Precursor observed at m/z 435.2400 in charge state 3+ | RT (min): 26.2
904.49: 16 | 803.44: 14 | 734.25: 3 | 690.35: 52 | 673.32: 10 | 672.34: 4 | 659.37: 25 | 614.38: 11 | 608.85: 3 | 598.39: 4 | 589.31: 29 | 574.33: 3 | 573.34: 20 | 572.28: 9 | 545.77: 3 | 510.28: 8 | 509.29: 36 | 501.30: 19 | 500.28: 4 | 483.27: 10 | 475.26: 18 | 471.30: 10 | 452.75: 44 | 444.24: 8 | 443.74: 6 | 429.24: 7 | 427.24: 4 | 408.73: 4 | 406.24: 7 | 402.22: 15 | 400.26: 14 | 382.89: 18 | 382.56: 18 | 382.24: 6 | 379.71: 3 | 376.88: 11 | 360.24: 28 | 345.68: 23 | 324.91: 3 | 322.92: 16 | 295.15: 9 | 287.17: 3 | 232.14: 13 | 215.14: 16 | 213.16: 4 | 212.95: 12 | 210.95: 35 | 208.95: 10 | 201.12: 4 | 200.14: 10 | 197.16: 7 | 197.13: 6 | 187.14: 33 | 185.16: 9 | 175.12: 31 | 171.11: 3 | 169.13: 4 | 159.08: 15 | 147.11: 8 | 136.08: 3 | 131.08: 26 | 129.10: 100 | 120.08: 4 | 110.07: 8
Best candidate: [+43.0058]-N[+0.9840]KITITNDKGR
Assignment confidence: 0.75
Other candidates: [+43.0058]-NKITITNDKGR with an M+1 precursor [0.20]
Precursor neutral mass: 1302.698 Da
Annotated peaks for the leading candidate: 690.35 -> y6, 452.75 -> y8++, 509.29 -> y9++, 187.14 -> int. IT-CO, 175.12 -> y1, 589.31 -> y5, 360.24 -> y3, 345.68 -> y6++, 573.34 -> y10++, 382.89 -> y10+++ M+1, 382.56 -> y10+++, 475.26 -> y4, 904.49 -> y8, 215.14 -> int. IT, 402.22 -> y7++, 803.44 -> y7, 232.14 -> y2, 673.32 -> y6-NH3, 572.28 -> y5-NH3, 295.15 -> y5++, 444.24 -> y8-NH3++, 197.13 -> int. IT-H2O, 443.74 -> y8-H2O++, 500.28 -> y9-H2O++, 672.34 -> y6-H2O

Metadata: The sample material stems from Homo sapiens. The spectra were recorded with HCD fragmentation.